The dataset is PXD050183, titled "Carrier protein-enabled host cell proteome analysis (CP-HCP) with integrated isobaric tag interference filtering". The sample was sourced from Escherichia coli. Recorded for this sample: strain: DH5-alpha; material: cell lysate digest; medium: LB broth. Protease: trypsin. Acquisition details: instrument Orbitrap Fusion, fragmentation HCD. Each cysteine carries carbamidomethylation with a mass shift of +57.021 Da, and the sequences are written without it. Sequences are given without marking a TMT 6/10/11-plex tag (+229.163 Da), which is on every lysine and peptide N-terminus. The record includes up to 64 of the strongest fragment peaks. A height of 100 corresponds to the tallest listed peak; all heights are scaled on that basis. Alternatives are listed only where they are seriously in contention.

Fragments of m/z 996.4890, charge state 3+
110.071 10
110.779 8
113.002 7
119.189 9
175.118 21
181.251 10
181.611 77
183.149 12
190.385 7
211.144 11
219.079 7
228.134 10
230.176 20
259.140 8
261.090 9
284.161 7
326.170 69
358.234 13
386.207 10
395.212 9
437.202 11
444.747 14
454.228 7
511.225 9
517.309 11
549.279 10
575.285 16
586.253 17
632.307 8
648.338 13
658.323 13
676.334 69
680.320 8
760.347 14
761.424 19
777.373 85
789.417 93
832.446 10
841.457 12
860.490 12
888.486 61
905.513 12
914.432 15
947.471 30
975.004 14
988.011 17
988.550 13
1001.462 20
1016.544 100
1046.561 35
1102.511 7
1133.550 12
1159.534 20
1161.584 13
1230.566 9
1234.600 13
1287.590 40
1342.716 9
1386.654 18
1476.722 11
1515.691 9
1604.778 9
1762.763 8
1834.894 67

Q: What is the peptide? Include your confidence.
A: QGCTIVQPLDMEVGAGTSHPMTCLR [very strong, 99%]

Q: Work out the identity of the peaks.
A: 175.118: y1; 549.279: y4; 680.320: y5; 777.373: y6; 914.432: y7; 1001.462: y8; 1102.511: y9; 1159.534: y10; 1230.566: y11; 1287.590: y12; 1386.654: y13; 1515.691: y14; 575.285: b3; 676.334: b4; 789.417: b5; 888.486: b6; 1016.544: b7; 760.347: y6-NH3; 658.323: b4-H2O; 860.490: a6; 183.149: int. PL-CO; 211.144: int. PL; 228.134: int. VQ; 261.090: int. ME; 326.170: int. PLD; 454.228: int. QPLD; 586.253: int. PLDME; 110.071: immonium H

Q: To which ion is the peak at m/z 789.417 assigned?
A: m/z 789.417 is assigned as b5, that is, the first 5 residues (QGCTI), charge 1+.

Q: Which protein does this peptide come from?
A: Glycine--tRNA ligase alpha subunit (glyQ, P67026), residues 23 to 47.

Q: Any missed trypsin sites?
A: The peptide contains none.